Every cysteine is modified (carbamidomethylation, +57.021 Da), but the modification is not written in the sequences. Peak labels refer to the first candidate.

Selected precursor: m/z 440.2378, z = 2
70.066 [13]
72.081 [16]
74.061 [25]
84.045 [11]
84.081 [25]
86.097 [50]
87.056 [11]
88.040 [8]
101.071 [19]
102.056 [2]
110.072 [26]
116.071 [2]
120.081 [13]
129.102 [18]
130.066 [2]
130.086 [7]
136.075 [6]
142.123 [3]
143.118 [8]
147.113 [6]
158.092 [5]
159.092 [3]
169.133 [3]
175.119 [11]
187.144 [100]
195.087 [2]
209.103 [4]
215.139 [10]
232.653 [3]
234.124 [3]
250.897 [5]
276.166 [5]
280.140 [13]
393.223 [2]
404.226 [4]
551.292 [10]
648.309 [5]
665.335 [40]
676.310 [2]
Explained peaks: y1+ +R at 175.119, y2+ +T at 276.166, y3+ +Q at 404.226, y4+ +F at 551.292, y5+ +N at 665.335, b2+ +TL at 215.139, y1-NH3+ at 158.092, y5-NH3+ at 648.309, a1+ at 74.061, a2+ at 187.144, Imm-Q-NH3 at 84.045, Imm-L/I at 86.097, Imm-N at 87.056, Imm-Q at 101.071, Imm-F at 120.081
Potential peptides: {"TLNFQTR": "99%"}
Calculated mass: 878.4610 Da; Precursor error: +0.0 ppm; Explained intensity: 64%; Backbone bonds with an ion: 5 of 6; Neutral mass: 878.461 Da; Order not fixed by the main ion series: T1-L2

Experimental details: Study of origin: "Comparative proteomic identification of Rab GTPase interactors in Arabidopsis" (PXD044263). Biological source: Arabidopsis thaliana. Experimental condition: strain: Col-0; material: roots; treatment: naphthyl acetic acid; dose: 5 µM; time: 3 days after treatment (17 days growth); medium: 0.3x Murashige and Skoog, 1% sucrose, liquid; extract: anti-GFP co-immunoprecipitation of crosslinked microsomes. The digesting enzyme was trypsin. Spectra from Q Exactive.